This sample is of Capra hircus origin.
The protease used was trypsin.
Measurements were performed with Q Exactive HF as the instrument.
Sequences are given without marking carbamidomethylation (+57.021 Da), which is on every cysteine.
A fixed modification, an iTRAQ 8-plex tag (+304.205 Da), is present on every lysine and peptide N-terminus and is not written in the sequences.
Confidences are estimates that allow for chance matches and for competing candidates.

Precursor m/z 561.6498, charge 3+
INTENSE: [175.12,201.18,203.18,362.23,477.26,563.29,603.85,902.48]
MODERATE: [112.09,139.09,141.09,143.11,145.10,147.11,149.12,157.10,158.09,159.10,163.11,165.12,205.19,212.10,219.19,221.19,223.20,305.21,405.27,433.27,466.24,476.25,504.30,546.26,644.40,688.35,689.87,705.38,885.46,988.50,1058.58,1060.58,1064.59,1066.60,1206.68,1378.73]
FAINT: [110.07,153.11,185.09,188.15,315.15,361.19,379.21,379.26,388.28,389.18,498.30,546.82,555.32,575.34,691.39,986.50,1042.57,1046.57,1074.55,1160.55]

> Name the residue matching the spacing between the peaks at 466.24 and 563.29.
The gap comes to 97.05. The residue that fits is proline (P), residue mass 97.05.

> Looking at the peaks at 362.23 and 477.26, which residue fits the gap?
gap=115.03; residue=aspartate (D); residue mass=115.03

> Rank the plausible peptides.
GDPNKPSGFR
Chance of being right: 99%

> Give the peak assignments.
112.09 (immonium R-17), 157.10 (int(PS-28)), 158.09 (y1-17), 175.12 (y1), 185.09 (int(PS)), 212.10 (int(PN)), 305.21 (whole tag), 362.23 (b1), 379.21 (y3), 389.18 (int(PSGF)), 466.24 (y4), 477.26 (b2), 498.30 (y6^2), 546.26 (y5-17), 555.32 (y7^2), 563.29 (y5), 603.85 (y8^2), 644.40 (int(PNK)), 688.35 (b4), 1206.68 (y8)

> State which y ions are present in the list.
y1, y3, y4, y5, y6, y7 and y8.